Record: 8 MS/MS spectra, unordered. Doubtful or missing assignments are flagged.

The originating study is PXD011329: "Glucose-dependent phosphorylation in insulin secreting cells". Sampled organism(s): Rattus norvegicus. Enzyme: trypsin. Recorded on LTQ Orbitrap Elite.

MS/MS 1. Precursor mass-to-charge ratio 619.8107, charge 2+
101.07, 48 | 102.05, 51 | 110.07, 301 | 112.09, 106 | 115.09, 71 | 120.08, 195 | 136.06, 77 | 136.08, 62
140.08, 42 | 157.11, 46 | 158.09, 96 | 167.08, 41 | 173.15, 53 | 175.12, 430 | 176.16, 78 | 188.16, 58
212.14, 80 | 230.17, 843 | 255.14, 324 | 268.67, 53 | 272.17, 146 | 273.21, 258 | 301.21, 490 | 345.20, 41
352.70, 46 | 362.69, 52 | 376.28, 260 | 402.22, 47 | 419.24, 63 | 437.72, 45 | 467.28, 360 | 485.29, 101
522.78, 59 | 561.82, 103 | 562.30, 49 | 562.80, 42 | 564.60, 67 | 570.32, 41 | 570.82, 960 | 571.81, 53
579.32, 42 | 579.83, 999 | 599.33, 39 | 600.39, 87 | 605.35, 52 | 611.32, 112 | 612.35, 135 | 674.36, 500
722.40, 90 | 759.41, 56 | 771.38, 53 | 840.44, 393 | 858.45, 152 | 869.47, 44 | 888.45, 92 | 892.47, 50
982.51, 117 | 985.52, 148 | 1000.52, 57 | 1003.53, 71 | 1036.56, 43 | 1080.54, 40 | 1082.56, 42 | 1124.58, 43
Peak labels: y1 = 175.12, y2 = 272.17, y3 = 419.24, y6 = 674.36, b1 = 301.21, y1-H2O = 157.11, y1-NH3 = 158.09, y2-NH3 = 255.14, y3-NH3 = 402.22, y8-H3PO4 = 840.44, b3-H3PO4 = 467.28, b6-H3PO4 = 722.40, b7-H3PO4 = 869.47, a1 = 273.21, parent-H3PO4++ = 570.82, Imm-R-NH3 = 112.09, Imm-F = 120.08, cleaved tag = 230.17
First choice: [+229.1629]-APS[+79.9663]PASFPR - 98%

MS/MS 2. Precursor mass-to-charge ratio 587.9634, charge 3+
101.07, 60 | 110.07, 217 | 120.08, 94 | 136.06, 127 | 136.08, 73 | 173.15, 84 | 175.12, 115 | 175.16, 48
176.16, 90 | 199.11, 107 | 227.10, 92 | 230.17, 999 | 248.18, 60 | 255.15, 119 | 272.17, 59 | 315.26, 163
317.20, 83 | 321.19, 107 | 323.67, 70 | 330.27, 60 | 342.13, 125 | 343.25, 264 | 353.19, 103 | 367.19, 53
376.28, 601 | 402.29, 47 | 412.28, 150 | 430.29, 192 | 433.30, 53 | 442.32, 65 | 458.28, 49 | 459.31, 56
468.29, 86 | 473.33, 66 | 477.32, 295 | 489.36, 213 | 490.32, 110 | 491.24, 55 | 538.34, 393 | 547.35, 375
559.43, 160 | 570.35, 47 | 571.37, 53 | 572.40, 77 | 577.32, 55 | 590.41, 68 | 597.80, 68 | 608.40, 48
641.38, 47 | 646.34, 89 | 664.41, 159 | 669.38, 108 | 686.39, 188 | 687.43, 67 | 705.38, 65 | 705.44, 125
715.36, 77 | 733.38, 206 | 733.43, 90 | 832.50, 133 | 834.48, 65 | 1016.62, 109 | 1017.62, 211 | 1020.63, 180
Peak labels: y1 = 376.28, y2 = 477.32, y3 = 590.41, y4 = 705.44, y5 = 834.48, b1 = 317.20, b2 = 430.29, b3 = 577.32, y2-H2O = 459.31, y3-H2O = 572.40, y4-H2O = 687.43, b2-H2O = 412.28, b4-H3PO4 = 646.34, b5-H3PO4 = 733.38, a2 = 402.29, int(PED) = 342.13, cleaved tag = 230.17
First choice: [+229.1629]-SLM[+15.9949]S[+79.9663]SPEDLTK[+229.1629] - 75% or [+229.1629]-SLM[+15.9949]SS[+79.9663]PEDLTK[+229.1629] - 25%

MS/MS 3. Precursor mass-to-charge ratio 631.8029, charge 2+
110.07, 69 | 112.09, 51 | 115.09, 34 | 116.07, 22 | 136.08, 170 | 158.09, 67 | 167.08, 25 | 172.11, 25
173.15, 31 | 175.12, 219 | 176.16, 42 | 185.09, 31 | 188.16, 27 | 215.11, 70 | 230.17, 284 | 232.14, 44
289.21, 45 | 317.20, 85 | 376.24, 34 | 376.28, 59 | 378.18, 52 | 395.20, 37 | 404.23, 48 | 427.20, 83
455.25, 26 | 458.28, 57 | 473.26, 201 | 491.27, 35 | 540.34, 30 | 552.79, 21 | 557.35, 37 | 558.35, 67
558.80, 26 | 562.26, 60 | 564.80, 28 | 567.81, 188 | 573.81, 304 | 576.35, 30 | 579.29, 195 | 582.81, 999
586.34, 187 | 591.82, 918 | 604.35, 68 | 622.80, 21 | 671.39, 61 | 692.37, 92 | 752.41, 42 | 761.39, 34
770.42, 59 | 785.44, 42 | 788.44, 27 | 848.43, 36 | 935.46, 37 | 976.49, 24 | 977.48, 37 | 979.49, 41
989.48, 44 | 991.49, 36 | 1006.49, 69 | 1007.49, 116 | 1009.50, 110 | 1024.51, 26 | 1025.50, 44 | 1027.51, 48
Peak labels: y1 = 175.12, y2 = 232.14, y3 = 395.20, y5 = 579.29, y6 = 692.37, b1 = 317.20, b2 = 404.23, y1-NH3 = 158.09, y2-NH3 = 215.11, y3-NH3 = 378.18, y5-NH3 = 562.26, y7-H3PO4 = 761.39, y8-H3PO4 = 848.43, b3-H3PO4 = 473.26, b4-H3PO4 = 586.34, b6-H3PO4 = 770.42, a1 = 289.21, a2 = 376.24, parent-H3PO4++ = 582.81, parent-H2O++ = 622.80, int(PS-H2O) = 167.08, int(PS) = 185.09, Imm-R-NH3 = 112.09, Imm-Y = 136.08, cleaved tag = 230.17
First choice: [+229.1629]-SSS[+79.9663]LPSYGR - 98%

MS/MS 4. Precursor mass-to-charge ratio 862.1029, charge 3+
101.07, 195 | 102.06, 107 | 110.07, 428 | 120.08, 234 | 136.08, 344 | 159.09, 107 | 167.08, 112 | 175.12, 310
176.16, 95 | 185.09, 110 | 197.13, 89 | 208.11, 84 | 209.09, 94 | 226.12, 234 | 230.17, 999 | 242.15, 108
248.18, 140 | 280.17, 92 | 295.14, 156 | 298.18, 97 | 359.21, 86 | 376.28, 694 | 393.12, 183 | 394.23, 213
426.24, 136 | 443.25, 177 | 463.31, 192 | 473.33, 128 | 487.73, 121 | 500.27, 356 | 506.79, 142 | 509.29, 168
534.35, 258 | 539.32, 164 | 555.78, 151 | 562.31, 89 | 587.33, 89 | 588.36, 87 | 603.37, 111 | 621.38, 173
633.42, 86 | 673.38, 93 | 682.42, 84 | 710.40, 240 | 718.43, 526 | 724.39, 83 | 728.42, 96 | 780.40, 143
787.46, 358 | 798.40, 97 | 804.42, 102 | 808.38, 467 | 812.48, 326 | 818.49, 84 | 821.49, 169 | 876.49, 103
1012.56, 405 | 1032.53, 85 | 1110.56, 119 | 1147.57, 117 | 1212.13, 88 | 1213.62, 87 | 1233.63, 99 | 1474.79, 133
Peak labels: y1 = 376.28, y2 = 463.31, y3 = 534.35, y4 = 621.38, y5 = 718.43, y8++ = 555.78, b5 = 808.38, y4-H2O = 603.37, y6-H3PO4 = 787.46, y6-H3PO4++ = 394.23, y8-H3PO4 = 1012.56, y8-H3PO4++ = 506.79, b3-H3PO4 = 500.27, b5-H3PO4 = 710.40, int(LPS-H2O) = 280.17, int(LPS) = 298.18, int(PQS[+79.9663]) = 393.12, int(PSIQ) = 426.24, int(PSIQL) = 539.32, Imm-Q = 101.07, cleaved tag = 230.17
First choice: [+229.1629]-SNS[+79.9663]PLPSIQLQPQS[+79.9663]PSASK[+229.1629] - 95%

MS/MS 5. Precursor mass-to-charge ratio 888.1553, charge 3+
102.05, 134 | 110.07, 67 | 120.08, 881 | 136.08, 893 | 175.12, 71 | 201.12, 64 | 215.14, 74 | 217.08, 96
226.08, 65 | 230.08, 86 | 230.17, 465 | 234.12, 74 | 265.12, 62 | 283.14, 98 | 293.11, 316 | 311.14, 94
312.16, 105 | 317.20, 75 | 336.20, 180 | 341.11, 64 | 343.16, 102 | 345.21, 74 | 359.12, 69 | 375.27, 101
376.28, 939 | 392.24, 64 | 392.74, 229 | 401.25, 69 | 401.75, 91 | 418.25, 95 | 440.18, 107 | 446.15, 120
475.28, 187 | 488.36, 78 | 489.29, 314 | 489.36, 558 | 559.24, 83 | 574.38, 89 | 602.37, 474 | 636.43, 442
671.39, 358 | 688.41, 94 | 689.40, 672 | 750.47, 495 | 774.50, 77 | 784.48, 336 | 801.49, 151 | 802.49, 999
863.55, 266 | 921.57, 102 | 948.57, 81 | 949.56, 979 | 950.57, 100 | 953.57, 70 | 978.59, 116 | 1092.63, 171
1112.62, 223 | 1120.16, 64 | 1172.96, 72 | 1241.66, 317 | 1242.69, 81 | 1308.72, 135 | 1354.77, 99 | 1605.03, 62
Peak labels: y1 = 376.28, y2 = 489.36, y3 = 636.43, y4 = 750.47, y5 = 863.55, y6 = 978.59, y7 = 1092.63, b1 = 317.20, b2 = 418.25, b3 = 489.29, b4 = 602.37, b5 = 689.40, b6 = 802.49, b7 = 949.56, b8 = 1112.62, b9 = 1241.66, b5-H2O = 671.39, b6-H2O = 784.48, a4 = 574.38, a6 = 774.50, int(IS) = 201.12, int(SE) = 217.08, int(ND) = 230.08, int(YE-CO) = 265.12, int(FY-CO) = 283.14, int(YE) = 293.11, int(FY) = 311.14, int(END-H2O) = 341.11, int(NDL) = 343.16, int(END) = 359.12, int(FYE) = 440.18, int(SEND) = 446.15, Imm-E = 102.05, Imm-F = 120.08, Imm-Y = 136.08, cleaved tag = 230.17
First choice: [+229.1629]-STAISLFYELSENDLNFIK[+229.1629] - 99%

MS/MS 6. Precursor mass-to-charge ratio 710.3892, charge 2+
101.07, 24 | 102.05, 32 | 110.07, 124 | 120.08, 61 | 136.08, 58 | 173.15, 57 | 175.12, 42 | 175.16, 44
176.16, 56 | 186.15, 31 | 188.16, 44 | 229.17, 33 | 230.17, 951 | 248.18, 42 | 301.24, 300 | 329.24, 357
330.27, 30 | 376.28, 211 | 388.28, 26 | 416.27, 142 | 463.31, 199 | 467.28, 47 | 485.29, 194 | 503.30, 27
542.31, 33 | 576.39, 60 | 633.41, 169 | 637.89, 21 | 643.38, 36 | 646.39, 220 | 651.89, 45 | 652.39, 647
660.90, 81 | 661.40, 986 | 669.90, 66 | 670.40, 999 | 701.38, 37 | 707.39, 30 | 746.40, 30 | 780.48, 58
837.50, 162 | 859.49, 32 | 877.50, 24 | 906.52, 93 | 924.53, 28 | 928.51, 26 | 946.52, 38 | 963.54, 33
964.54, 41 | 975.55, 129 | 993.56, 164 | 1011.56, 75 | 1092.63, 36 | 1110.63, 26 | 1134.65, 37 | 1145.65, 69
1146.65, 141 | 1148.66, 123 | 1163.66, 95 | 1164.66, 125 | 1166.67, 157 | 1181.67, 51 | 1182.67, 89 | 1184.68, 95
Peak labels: y1 = 376.28, y2 = 463.31, y3 = 576.39, y4 = 633.41, y5 = 780.48, y6 = 837.50, b1 = 329.24, b2 = 416.27, y7-H3PO4 = 906.52, y8-H3PO4 = 993.56, b3-H3PO4 = 485.29, b4-H3PO4 = 542.31, b6-H3PO4 = 746.40, b7-H3PO4 = 859.49, b8-H3PO4 = 946.52, a1 = 301.24, a2 = 388.28, parent-H3PO4++ = 661.40, parent-H2O++ = 701.38, Imm-F = 120.08, cleaved tag = 230.17
First choice: [+229.1629]-VSS[+79.9663]GFGLSK[+229.1629] - 98%

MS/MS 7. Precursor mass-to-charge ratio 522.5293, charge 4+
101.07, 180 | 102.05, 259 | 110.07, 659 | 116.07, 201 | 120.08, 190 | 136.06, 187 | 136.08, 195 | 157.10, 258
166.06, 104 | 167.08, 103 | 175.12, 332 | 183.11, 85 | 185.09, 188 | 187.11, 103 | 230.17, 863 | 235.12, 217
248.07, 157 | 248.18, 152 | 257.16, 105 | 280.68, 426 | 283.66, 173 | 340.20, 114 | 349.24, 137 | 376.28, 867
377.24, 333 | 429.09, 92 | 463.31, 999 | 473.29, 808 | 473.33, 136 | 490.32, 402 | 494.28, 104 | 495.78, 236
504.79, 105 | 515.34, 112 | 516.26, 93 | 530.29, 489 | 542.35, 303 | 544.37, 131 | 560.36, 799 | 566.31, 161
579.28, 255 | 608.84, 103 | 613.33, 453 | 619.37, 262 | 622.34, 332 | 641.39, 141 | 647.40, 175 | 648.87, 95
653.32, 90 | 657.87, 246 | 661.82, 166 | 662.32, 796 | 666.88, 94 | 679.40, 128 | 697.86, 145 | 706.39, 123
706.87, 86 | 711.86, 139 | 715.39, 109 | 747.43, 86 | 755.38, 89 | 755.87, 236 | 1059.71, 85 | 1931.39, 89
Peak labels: y1 = 376.28, y2 = 463.31, y3 = 560.36, y3++ = 280.68, y4 = 647.40, b1 = 377.24, b2 = 490.32, b3 = 619.37, b6++ = 495.78, b7++ = 579.28, y3-H2O = 542.35, b7-H3PO4++ = 530.29, b9-H3PO4++ = 622.34, b9-H2O++ = 662.32, b10-H2O++ = 711.86, b11-H3PO4++ = 715.39, b11-H2O++ = 755.38, a1 = 349.24, int(PS-CO) = 157.10, int(PS-H2O) = 167.08, int(PS) = 185.09, int(SV) = 187.11, Imm-Q = 101.07, Imm-E = 102.05, Imm-F = 120.08, cleaved tag = 230.17
First choice: [+229.1629]-FLEQSRS[+79.9663]PSVSPSK[+229.1629] - 95%

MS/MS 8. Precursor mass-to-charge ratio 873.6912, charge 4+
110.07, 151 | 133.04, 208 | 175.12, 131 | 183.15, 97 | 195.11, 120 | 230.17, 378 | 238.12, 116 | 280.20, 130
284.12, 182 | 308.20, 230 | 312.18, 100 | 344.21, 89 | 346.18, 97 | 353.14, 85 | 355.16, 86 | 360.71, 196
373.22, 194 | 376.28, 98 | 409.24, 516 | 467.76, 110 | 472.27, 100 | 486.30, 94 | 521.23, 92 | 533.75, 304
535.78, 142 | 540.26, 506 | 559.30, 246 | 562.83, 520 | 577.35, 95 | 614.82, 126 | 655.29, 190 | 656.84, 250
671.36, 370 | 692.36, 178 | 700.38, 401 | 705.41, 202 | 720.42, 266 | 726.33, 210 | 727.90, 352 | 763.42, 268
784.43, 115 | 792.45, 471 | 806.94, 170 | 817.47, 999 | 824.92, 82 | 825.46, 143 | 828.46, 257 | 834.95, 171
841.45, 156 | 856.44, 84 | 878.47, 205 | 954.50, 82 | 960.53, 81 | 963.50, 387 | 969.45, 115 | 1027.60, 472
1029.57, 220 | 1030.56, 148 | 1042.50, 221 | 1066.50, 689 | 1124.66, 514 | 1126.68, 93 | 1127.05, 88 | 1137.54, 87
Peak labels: y1 = 175.12, y3 = 373.22, y4 = 486.30, y5++ = 312.18, y6 = 720.42, y6++ = 360.71, y7 = 817.47, y7++ = 409.24, y9 = 1027.60, y10 = 1124.66, y10++ = 562.83, b1 = 344.21, b2 = 472.27, b3 = 559.30, b6 = 856.44, b8 = 1042.50, b9++ = 700.38, b11++ = 784.43, b12++ = 834.95, b13++ = 878.47, b15-H3PO4++ = 963.50, int(PP) = 195.11, int(PPL) = 308.20, Imm-H = 110.07, Imm-C(cam) = 133.04, cleaved tag = 230.17
First choice: [+229.1629]-NQSPAEADK[+229.1629]PATSTS[+79.9663]PSC[+57.0215]PPLPPHLPTR - 70% or [+229.1629]-NQSPAEADK[+229.1629]PATSTSPS[+79.9663]C[+57.0215]PPLPPHLPTR - 15% or [+229.1629]-NQSPAEADK[+229.1629]PATST[+79.9663]SPSC[+57.0215]PPLPPHLPTR - 10%